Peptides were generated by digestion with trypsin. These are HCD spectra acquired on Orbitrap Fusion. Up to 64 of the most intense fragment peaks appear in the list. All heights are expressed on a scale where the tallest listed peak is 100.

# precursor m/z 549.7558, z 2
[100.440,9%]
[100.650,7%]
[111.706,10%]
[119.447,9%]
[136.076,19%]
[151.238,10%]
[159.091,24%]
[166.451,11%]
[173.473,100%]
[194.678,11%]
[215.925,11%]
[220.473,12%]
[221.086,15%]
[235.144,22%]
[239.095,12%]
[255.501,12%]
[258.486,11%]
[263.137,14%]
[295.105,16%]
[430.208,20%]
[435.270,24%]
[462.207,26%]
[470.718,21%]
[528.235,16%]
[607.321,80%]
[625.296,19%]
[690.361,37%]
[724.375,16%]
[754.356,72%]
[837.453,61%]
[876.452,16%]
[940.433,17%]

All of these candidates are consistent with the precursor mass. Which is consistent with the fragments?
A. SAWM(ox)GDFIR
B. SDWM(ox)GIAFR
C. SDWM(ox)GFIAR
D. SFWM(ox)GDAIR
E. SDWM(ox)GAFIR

Pick A, SAWM(ox)GDFIR. A count of matched b and y ions gives 5 for A, 0 for B, 0 for C, 0 for D and 1 for E.

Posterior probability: 0.99
Labelled peaks: y3 at 435.270, y5 at 607.321, y6 at 754.356, y7 at 940.433, y7++ at 470.718, y7-NH3++ at 462.207, imm(W) at 159.091